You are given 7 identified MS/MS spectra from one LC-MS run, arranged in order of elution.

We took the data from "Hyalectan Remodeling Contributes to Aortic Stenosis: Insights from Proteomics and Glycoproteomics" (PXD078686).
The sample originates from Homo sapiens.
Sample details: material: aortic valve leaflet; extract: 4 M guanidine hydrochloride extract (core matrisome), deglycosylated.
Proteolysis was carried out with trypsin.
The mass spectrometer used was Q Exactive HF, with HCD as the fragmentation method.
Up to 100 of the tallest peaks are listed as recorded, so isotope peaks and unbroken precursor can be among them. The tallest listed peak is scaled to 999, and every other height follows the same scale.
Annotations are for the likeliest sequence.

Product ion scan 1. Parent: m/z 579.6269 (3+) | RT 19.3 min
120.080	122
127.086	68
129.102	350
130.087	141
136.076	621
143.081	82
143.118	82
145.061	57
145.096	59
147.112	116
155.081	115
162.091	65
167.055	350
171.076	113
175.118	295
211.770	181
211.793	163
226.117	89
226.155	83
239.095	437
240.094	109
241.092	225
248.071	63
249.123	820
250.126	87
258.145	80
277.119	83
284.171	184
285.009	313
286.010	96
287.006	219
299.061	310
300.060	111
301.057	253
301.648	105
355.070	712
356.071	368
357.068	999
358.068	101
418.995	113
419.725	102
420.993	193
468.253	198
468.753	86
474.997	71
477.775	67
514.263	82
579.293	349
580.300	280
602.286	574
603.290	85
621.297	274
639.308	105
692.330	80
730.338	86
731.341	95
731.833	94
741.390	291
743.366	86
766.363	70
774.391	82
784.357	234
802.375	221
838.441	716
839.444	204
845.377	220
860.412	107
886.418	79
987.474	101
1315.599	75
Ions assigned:
- 147.112: y1 +K
- 284.171: y2 +H
- 514.263: y4 +TE
- 741.390: y7 +GAV
- 838.441: y8 +P
- 419.725: y8^2
- 468.253: y9^2 +P
- 639.308: b6
- 802.375: b7 +Y
- 129.102: y1-18
- 130.087: y1-17
- 249.123: y4-17^2
- 621.297: b6-18
- 784.357: b7-18
- 226.117: PGA internal
- 136.076: imm Y
- 468.753: y9^2 iso1
- 839.444: y8 iso1
Ranked matches:
1. IDHSVSYPPGAVTEHK [90%]
Bond coverage: 7 of 15; Order not shown by the fragments: I1-S6, G10-V12, T13-E14

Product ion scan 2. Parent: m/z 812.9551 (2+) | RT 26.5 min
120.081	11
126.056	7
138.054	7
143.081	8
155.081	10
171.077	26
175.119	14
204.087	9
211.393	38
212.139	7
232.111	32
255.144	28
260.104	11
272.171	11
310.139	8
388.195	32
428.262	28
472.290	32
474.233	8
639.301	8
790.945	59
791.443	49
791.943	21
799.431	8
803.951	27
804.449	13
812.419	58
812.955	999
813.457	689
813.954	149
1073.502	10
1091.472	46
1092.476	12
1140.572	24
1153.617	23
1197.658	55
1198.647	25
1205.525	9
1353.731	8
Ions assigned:
- 175.119: y1 +R
- 272.171: y2 +P
- 472.290: y4 +TV
- 799.431: y7 +TPE
- 1197.658: y11
- 428.262: b4
- 1153.617: b11
- 1353.731: b13 +TV
- 255.144: y2-17
- 803.951: parent-18^2
- 812.955: parent^2
- 804.449: parent-18^2 iso1
- 813.457: parent^2 iso1
- 813.954: parent^2 iso2
Ranked matches:
1. ISARPTTVTPETVPR [90%]
Bond coverage: 5 of 14; Order not shown by the fragments: I1-R4, P5-V8, T9-E11, T12-V13

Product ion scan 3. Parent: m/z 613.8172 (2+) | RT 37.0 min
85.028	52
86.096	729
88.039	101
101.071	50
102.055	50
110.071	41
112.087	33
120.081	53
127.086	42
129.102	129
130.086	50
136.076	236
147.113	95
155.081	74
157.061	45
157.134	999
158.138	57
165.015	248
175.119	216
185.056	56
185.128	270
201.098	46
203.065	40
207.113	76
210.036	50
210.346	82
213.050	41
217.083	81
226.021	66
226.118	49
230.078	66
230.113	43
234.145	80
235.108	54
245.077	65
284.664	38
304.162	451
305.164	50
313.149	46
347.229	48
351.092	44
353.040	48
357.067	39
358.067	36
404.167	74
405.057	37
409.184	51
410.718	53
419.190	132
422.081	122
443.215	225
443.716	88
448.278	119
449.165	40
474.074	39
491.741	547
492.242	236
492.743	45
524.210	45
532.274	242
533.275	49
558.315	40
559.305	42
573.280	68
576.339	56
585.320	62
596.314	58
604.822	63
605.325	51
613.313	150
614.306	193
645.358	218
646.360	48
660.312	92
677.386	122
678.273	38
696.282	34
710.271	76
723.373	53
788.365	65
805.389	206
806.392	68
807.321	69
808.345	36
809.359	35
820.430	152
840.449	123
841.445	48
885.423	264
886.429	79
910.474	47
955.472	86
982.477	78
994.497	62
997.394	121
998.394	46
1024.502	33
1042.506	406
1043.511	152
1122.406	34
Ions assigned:
- 147.113: y1 +K
- 234.145: y2 +S
- 347.229: y3 +L
- 448.278: y4 +T
- 576.339: y5 +Q
- 677.386: y6 +T
- 840.449: y7 +Y
- 955.472: y8 +D
- 1042.506: y9 +S
- 185.128: b2 +AI
- 129.102: y1-18
- 130.086: y1-17
- 559.305: y5-17
- 1024.502: y9-18
- 157.134: a2
- 86.096: imm L/I
- 88.039: imm D
- 101.071: imm Q
- 136.076: imm Y
- 158.138: a2 iso1
- 841.445: y7 iso1
- 1043.511: y9 iso1
Ranked matches:
1. AISDYTQTLSK [99%]
Bond coverage: 9 of 10; Order not shown by the fragments: A1-I2

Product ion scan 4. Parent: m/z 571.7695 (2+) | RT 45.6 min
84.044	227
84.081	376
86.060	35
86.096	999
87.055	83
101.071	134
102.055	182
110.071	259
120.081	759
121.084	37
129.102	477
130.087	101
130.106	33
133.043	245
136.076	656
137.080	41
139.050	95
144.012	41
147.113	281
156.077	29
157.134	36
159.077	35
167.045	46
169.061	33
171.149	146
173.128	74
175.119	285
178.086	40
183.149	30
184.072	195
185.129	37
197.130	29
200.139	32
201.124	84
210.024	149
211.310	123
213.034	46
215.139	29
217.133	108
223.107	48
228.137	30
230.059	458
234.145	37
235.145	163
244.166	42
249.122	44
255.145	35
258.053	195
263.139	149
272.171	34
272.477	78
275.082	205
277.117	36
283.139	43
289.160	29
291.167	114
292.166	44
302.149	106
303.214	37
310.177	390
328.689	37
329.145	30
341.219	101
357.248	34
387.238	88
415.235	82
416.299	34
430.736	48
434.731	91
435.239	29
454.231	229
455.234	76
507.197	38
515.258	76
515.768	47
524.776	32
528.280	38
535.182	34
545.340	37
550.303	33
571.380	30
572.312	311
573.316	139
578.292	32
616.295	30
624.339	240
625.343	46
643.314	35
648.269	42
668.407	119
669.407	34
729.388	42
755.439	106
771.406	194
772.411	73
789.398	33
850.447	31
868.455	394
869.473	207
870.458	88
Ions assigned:
- 147.113: y1 +K
- 234.145: y2 +S
- 291.167: y3 +G
- 454.231: y4 +Y
- 624.339: y6 +GI
- 771.406: y7 +F
- 868.455: y8 +P
- 434.731: y8^2
- 275.082: b2 +C[+57.0215]N
- 129.102: y1-18
- 130.087: y1-17
- 850.447: y8-18
- 258.053: b2-17
- 133.043: a1
- 302.149: PFG internal
- 415.235: PFGI internal
- 84.081: imm K-17
- 86.096: imm L/I
- 87.055: imm N
- 120.081: imm F
- 136.076: imm Y
- 121.084: imm F iso1
- 130.106: y1-18 iso1
- 137.080: imm Y iso1
- 455.234: y4 iso1
- 625.343: y6 iso1
- 772.411: y7 iso1
Ranked matches:
1. C[+57.0215]NPFGIYGSK [99%]
Bond coverage: 7 of 9; Order not shown by the fragments: C1-N2, G5-I6

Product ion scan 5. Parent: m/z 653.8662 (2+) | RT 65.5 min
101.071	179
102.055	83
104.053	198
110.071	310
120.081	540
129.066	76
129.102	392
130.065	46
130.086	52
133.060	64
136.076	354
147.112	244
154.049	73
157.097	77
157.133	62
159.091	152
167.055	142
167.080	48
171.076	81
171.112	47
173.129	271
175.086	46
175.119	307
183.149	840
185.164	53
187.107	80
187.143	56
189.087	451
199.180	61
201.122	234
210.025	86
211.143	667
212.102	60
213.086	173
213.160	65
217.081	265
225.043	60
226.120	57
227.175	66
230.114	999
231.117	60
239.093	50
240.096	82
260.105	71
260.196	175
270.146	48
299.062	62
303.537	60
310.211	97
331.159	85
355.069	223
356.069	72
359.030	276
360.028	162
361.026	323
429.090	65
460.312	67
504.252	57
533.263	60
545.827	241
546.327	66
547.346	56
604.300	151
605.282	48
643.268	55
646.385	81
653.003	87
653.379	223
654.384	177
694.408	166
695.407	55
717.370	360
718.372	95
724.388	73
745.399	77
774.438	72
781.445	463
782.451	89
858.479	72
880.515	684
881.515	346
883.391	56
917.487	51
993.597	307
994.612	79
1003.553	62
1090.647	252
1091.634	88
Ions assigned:
- 147.112: y1 +K
- 260.196: y2 +L
- 460.312: y4 +TV
- 547.346: y5 +S
- 694.408: y6 +F
- 781.445: y7 +S
- 880.515: y8 +V
- 993.597: y9 +L
- 1090.647: y10 +P
- 545.827: y10^2
- 217.081: b2 +SE
- 129.102: y1-18
- 130.086: y1-17
- 189.087: a2
- 310.211: PLV internal
- 102.055: imm E
- 120.081: imm F
- 546.327: y10^2 iso1
- 695.407: y6 iso1
- 782.451: y7 iso1
- 881.515: y8 iso1
Ranked matches:
1. SEPLVSFSTVLK [99%]
Bond coverage: 9 of 11; Order not shown by the fragments: S1-E2, T9-V10

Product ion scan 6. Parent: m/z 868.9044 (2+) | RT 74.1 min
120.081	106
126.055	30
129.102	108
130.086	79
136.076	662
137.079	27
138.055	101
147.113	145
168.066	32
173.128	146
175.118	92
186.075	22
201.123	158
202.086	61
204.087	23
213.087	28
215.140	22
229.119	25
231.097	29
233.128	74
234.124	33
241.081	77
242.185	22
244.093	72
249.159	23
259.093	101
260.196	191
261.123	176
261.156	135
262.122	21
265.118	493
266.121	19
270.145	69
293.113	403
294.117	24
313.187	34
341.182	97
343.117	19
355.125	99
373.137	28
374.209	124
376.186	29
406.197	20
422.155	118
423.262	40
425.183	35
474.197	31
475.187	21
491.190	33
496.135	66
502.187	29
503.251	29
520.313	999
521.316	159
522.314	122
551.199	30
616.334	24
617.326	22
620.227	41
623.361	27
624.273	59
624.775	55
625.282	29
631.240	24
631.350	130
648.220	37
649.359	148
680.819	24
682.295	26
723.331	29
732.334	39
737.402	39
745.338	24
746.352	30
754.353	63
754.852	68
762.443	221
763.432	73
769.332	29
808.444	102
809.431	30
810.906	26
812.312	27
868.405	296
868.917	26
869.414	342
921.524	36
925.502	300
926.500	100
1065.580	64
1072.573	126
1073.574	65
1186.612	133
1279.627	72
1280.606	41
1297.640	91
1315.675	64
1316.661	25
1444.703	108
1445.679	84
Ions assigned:
- 147.113: y1 +K
- 260.196: y2 +L
- 423.262: y3 +Y
- 520.313: y4 +P
- 649.359: y5 +E
- 762.443: y6 +L
- 925.502: y7 +Y
- 1072.573: y8 +F
- 1186.612: y9 +N
- 1315.675: y10 +E
- 1444.703: y11 +E
- 293.113: b2 +YE
- 422.155: b3 +E
- 551.199: b4 +E
- 812.312: b6 +NF
- 129.102: y1-18
- 130.086: y1-17
- 242.185: y2-18
- 631.350: y5-18
- 1297.640: y10-18
- 648.220: b5-17
- 265.118: a2
- 231.097: EE-28 internal
- 233.128: PY-28 internal
- 241.081: EE-18 internal
- 244.093: EN internal
- 259.093: EE internal
- 261.123: PY internal
- 355.125: EEN-18 internal
- 373.137: EEN internal
- 374.209: PYL internal
- 406.197: YLE internal
- 425.183: NFY internal
- 503.251: YLEP internal
- 120.081: imm F
- 136.076: imm Y
- 137.079: imm Y iso1
- 266.121: a2 iso1
- 294.117: b2 iso1
- 521.316: y4 iso1
- 926.500: y7 iso1
- 1073.574: y8 iso1
Ranked matches:
1. YEEENFYLEPYLK [99%]
Bond coverage: 11 of 12; Order not shown by the fragments: Y1-E2

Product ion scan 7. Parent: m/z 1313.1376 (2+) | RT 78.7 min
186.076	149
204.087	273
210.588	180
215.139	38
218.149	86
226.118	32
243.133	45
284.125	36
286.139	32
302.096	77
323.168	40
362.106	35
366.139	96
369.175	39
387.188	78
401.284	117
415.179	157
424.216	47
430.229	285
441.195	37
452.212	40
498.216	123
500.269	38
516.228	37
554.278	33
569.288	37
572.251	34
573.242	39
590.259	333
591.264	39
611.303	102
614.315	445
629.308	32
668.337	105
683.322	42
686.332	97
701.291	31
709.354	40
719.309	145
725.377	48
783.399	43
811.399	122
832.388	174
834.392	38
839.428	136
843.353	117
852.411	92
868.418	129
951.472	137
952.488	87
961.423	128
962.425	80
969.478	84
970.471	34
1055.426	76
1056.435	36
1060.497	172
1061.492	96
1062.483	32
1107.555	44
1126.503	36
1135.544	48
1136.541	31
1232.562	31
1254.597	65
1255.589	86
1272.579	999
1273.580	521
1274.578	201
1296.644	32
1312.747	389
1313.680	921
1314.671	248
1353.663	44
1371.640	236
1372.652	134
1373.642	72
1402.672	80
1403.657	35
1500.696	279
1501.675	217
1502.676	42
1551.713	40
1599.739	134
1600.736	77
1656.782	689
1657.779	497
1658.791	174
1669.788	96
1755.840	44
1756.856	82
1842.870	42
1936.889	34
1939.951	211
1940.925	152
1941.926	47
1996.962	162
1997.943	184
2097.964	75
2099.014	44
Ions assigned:
- 218.149: y2 +AK
- 430.229: y4 +PD
- 590.259: y5 +C[+57.0215]
- 719.309: y6 +E
- 832.388: y7 +L
- 961.423: y8 +E
- 1060.497: y9 +V
- 1272.579: y11 +PD
- 1371.640: y12 +V
- 1500.696: y13 +E
- 1599.739: y14 +V
- 1656.782: y15 +G
- 1755.840: y16 +V
- 1842.870: y17 +S
- 1939.951: y18 +P
- 1996.962: y19 +G
- 2097.964: y20 +T
- 243.133: b2 +LE
- 415.179: b4 +GD
- 629.308: b6 +LT
- 686.332: b7 +G
- 783.399: b8 +P
- 969.478: b10 +SV
- 1254.597: b13 +GVE
- 1353.663: b14 +V
- 572.251: y5-18
- 573.242: y5-17
- 701.291: y6-18
- 611.303: b6-18
- 668.337: b7-18
- 852.411: b9-18
- 951.472: b10-18
- 1107.555: b12-18
- 215.139: a2
- 387.188: a4
- 284.125: PDA internal
- 286.139: GDL internal
- 302.096: EGD internal
- 441.195: EVPD internal
- 554.278: PDVEL internal
- 569.288: PSVGVE internal
- 683.322: PDVELE internal
- 591.264: y5 iso1
- 962.425: y8 iso1
- 1061.492: y9 iso1
- 1273.580: y11 iso1
- 1274.578: y11 iso2
- 1372.652: y12 iso1
- 1600.736: y14 iso1
- 1657.779: y15 iso1
- 1658.791: y15 iso2
- 1756.856: y16 iso1
Ranked matches:
1. LEGDLTGPSVGVEVPDVELEC[+57.0215]PDAK [99%]
Bond coverage: 19 of 24; Order not shown by the fragments: L1-E2, G3-D4, P15-D16, P22-D23, A24-K25